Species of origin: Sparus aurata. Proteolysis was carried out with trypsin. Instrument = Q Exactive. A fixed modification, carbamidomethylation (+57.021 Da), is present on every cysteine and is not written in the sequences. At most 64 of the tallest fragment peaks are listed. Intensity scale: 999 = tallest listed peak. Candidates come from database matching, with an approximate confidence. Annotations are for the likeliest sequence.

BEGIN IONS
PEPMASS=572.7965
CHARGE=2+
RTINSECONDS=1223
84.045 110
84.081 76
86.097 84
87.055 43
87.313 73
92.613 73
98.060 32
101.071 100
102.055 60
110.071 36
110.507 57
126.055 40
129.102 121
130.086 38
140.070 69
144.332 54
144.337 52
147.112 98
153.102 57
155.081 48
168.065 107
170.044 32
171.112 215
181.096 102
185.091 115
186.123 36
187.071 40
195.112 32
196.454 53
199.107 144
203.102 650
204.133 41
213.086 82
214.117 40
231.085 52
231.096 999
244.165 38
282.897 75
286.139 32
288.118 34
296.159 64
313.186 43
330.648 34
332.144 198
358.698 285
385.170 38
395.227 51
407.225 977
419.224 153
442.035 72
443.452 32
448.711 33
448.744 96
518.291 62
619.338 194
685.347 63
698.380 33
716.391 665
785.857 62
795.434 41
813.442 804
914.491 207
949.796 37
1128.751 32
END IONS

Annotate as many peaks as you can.
147.112 -> y1 +K, 204.133 -> y2 +G, 419.224 -> y4 +SQ, 518.291 -> y5 +V, 619.338 -> y6 +T, 716.391 -> y7 +P, 358.698 -> y7++, 813.442 -> y8 +P, 407.225 -> y8++, 914.491 -> y9 +T, 231.096 -> b2 +TE, 332.144 -> b3 +T, 129.102 -> y1-H2O, 130.086 -> y1-NH3, 186.123 -> y2-H2O, 698.380 -> y7-H2O, 795.434 -> y8-H2O, 448.744 -> y9-H2O++, 213.086 -> b2-H2O, 203.102 -> a2, 171.112 -> internal-TP-CO, 181.096 -> internal-TP-H2O, 195.112 -> internal-PP, 199.107 -> internal-TP, 296.159 -> internal-TPP, 395.227 -> internal-PPTV, 84.045 -> imm(E-H2O), 84.081 -> imm(K-NH3), 101.071 -> imm(Q), 102.055 -> imm(E)

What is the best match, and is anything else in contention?
* TETPPTVSQGK, probability 0.99

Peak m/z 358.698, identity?
You are looking at y7++ at m/z 358.698, which corresponds to the last 7 residues (PTVSQGK), charge 2+.

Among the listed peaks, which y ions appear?
y1, y2, y4, y5, y6, y7, y8 and y9.

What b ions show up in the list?
b2 and b3.